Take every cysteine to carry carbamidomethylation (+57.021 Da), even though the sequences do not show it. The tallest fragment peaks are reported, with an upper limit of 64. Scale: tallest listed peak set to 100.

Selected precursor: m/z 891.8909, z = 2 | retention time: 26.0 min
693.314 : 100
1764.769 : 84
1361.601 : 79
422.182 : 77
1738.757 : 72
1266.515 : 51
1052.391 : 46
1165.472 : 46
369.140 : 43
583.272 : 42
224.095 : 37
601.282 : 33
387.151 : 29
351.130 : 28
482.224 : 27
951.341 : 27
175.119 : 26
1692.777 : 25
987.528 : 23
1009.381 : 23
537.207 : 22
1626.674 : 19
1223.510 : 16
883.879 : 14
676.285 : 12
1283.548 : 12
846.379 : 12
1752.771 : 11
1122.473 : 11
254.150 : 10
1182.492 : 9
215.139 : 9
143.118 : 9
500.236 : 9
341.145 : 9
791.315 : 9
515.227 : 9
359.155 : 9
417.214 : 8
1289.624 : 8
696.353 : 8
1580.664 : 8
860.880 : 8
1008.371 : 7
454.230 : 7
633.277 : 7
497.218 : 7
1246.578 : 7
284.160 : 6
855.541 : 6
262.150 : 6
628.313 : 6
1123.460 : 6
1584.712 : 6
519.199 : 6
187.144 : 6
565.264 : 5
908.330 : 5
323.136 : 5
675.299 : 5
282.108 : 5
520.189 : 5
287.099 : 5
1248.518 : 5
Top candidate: (-17.03)-QSTSLTLTCDRDCSR
Probability correct: 99%
Other possibilities: none
PTMs: cyclisation to pyroglutamate on the N-terminus | Monoisotopic mass: 1781.7672 Da | Precursor mass error: -0.0 ppm | Share of listed intensity explained: 60% | Bonds covered: 9 of 14 | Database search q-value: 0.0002 | Taxon: Mus musculus | Neutral mass: 1781.767 Da | Order not shown by the fragments: Q1-S2, T3-S4, L7-D10
What each peak is:
- 175.119: y1
- 187.144: LT-CO internal
- 215.139: LT internal
- 262.150: y2
- 282.108: b3-H2O
- 359.155: a4
- 369.140: b4-H2O
- 387.151: b4
- 422.182: y3
- 482.224: b5-H2O
- 500.236: b5
- 519.199: y4-H2O
- 537.207: y4
- 583.272: b6-H2O
- 601.282: b6
- 633.277: y10-H2O++
- 675.299: y5-H2O
- 676.285: y5-NH3
- 693.314: y5
- 696.353: b7-H2O
- 791.315: y6-NH3
- 951.341: y7-NH3
- 1052.391: y8-NH3
- 1165.472: y9-NH3
- 1182.492: y9
- 1246.578: b11
- 1266.515: y10-NH3
- 1283.548: y10
- 1361.601: b12
- 1584.712: y13

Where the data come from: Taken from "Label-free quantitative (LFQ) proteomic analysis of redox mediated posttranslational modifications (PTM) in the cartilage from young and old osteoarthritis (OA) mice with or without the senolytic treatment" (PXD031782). The sample derives from Mus musculus. Sample details: strain: C57BL/6; material: knee joint cartilage; health: osteoarthritis (anterior cruciate ligament transection). The protease used was trypsin. Acquired on Q Exactive HF.